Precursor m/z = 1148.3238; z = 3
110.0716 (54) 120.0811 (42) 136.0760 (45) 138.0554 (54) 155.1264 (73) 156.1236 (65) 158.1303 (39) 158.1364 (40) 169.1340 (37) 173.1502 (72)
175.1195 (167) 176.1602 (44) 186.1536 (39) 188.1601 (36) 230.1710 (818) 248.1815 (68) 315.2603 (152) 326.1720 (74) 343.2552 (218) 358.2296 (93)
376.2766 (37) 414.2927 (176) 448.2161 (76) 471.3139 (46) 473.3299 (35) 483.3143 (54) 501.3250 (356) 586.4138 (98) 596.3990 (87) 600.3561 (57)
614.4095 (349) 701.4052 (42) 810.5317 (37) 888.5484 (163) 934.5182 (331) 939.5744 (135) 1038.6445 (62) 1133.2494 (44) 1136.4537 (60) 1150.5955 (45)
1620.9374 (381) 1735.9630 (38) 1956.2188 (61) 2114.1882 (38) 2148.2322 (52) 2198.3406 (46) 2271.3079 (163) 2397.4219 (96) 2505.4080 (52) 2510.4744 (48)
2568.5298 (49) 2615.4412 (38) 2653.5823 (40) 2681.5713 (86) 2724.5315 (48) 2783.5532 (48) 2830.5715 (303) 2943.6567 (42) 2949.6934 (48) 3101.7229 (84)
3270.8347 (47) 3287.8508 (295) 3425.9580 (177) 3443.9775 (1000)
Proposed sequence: [+229.1629]-IASLPVEVQEVSLLDK[+229.1629]ITDK[+229.1629]ESGER, near certain
Chemical formula: C143[13C]12H263N34[15N]3O49; Bonds covered: 14 of 24; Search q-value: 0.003; Protein: Regulation of nuclear pre-mRNA domain-containing protein 1A (RPRD1A, Q96P16); Position in protein: 187-211; Species: Homo sapiens
Peak assignments:
* 175.1195 = y1
* 448.2161 = y4
* 934.5182 = y6
* 1150.5955 = y8
* 1620.9374 = y10
* 1735.9630 = y11
* 2148.2322 = y15
* 343.2552 = b1
* 414.2927 = b2
* 501.3250 = b3
* 614.4095 = b4
* 810.5317 = b6
* 939.5744 = b7
* 1038.6445 = b8
* 2615.4412 = y19-H2O
* 483.3143 = b3-H2O
* 596.3990 = b4-H2O
* 315.2603 = a1
* 473.3299 = a3
* 586.4138 = a4
* 326.1720 = internal PVE
* 230.1710 = intact tag

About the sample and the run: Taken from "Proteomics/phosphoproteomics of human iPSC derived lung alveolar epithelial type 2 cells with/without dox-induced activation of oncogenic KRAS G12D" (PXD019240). The material is from Homo sapiens. The sample: strain: iPSC line with NKX2-1 GFP and SFTPC tdTomato reporters; material: iPSC-derived alveolar epithelial type 2 cells; genotype: doxycycline-inducible KRAS G12D in AAVS1; extract: whole proteome; tmt mix: doxycycline vs vehicle. Proteins were proteolysed with trypsin. MS instrument: Q Exactive HF-X. Fragment m/z values are singly charged equivalents where a charge could be assigned, and as recorded otherwise.